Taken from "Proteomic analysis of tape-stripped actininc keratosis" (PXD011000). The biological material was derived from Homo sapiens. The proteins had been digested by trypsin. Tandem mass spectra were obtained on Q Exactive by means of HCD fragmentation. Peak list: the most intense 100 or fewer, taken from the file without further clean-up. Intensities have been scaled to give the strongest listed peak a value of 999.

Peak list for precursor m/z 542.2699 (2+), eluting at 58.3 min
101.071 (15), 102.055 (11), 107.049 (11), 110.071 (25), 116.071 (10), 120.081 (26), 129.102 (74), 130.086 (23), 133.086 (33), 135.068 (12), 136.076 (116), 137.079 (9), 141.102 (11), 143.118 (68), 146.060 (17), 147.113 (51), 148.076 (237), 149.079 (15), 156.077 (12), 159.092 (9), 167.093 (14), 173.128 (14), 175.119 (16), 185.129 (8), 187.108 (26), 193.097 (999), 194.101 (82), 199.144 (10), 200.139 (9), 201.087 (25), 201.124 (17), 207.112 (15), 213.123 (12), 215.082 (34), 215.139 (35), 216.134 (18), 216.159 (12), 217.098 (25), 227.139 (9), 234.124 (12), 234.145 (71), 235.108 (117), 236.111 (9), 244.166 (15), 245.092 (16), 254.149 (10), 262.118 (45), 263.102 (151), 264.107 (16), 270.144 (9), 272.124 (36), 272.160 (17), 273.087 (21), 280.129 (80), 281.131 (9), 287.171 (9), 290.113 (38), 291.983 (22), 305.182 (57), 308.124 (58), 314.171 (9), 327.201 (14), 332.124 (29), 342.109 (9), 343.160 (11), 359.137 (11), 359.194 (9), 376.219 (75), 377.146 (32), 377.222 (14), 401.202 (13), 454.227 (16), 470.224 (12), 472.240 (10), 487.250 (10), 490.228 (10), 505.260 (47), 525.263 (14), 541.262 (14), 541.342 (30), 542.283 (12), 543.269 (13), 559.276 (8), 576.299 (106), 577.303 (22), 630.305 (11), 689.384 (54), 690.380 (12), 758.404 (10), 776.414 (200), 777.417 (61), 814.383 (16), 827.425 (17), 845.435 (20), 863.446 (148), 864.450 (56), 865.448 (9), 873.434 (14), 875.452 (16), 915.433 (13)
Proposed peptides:
1) (cam)-YSSLAEAASK (0.80)
Precursor neutral mass: 1082.525 Da
Peaks accounted for: 102.055: imm E, 129.102: y(1)-H2O, 130.086: y(1)-NH3, 136.076: imm Y, 137.079: imm Y isotope, 147.113: y(1), 173.128: internal-SL-CO, 185.129: internal-LA, 193.097: a(1), 194.101: a(1) isotope, 201.087: internal-AE, 201.124: internal-SL, 216.134: y(2)-H2O, 234.145: y(2), 254.149: internal-SLA-H2O, 272.124: internal-AEA, 272.160: internal-SLA, 280.129: a(2), 281.131: a(2) isotope, 287.171: y(3)-H2O, 290.113: b(2)-H2O, 305.182: y(3), 308.124: b(2), 314.171: internal-LAE, 343.160: internal-AEAA, 359.194: y(4)-NH3, 376.219: y(4), 377.146: b(3)-H2O, 377.222: y(4) isotope, 401.202: internal-SLAE, 487.250: y(5)-H2O, 490.228: b(4)-H2O, 505.260: y(5), 559.276: y(6)-NH3, 576.299: y(6), 577.303: y(6) isotope, 689.384: y(7), 758.404: y(8)-H2O, 776.414: y(8), 777.417: y(8) isotope, 845.435: y(9)-H2O, 863.446: y(9), 864.450: y(9) isotope, 865.448: y(9) 2nd isotope